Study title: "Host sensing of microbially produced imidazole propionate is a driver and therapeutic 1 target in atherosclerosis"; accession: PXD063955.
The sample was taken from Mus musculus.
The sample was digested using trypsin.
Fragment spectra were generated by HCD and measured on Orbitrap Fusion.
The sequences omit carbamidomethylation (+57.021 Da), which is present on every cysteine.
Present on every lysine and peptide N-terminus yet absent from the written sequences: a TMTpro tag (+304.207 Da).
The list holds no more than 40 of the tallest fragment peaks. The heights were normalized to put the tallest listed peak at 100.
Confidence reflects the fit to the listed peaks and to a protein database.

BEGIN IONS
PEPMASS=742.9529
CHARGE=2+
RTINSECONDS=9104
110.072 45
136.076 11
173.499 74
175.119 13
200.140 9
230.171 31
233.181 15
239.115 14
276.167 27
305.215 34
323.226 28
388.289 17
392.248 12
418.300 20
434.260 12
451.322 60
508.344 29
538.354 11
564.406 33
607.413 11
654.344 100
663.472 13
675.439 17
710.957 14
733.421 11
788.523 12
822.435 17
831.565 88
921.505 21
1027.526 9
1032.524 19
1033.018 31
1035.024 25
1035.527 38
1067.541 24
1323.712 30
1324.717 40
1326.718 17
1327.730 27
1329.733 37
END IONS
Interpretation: SFDPAVLK [high]
Mods: only the fixed ones; Molecular formula: C57[13C]14H115N11[15N]4O18; Calculated mass: 1483.8896 Da; Taxon: Mus musculus; Precursor neutral mass: 1483.891 Da
Interpreted peaks: 305.22 (intact tag), 392.25 (b1), 451.32 (y1), 564.41 (y2), 654.34 (b3), 663.47 (y3), 822.44 (b5), 831.57 (y5), 921.51 (b6)